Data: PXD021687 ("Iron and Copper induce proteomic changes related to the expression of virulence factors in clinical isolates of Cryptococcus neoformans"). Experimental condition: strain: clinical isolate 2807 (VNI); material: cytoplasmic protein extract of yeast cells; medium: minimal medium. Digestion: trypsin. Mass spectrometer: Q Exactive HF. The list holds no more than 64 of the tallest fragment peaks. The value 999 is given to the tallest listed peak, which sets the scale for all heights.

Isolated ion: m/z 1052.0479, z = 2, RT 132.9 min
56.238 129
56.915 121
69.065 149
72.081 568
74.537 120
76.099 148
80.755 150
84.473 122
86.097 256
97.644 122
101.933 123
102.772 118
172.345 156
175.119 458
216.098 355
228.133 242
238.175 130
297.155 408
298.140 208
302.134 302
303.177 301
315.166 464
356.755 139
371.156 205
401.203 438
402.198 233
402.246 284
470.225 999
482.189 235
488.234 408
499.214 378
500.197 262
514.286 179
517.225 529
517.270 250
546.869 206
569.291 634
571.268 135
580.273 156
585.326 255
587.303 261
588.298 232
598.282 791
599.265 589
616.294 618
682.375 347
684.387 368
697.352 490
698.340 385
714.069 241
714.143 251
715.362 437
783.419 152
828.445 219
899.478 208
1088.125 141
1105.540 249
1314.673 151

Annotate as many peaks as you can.
598.28 is b6-H2O, 616.29 is b6, 599.27 is b6-NH3, 72.08 is V immonium, 517.23 is b5, 697.35 is b7-H2O, 315.17 is b3, 175.12 is y1, 401.20 is internal VSDV, 715.36 is b7, 297.16 is b3-H2O, 698.34 is b7-NH3, 499.21 is b5-H2O, 216.10 is b2, 302.13 is internal VSD, 303.18 is y2, 402.25 is y3, 500.20 is b5-NH3, 86.10 is L/I immonium, 517.27 is y4, 1105.54 is y9, 228.13 is internal VQ, 402.20 is b4, 588.30 is a6, 828.45 is b8, 899.48 is b9, 298.14 is b3-NH3

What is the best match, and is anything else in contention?
* QSVSDVVIAVPGWFTDVQR 0.99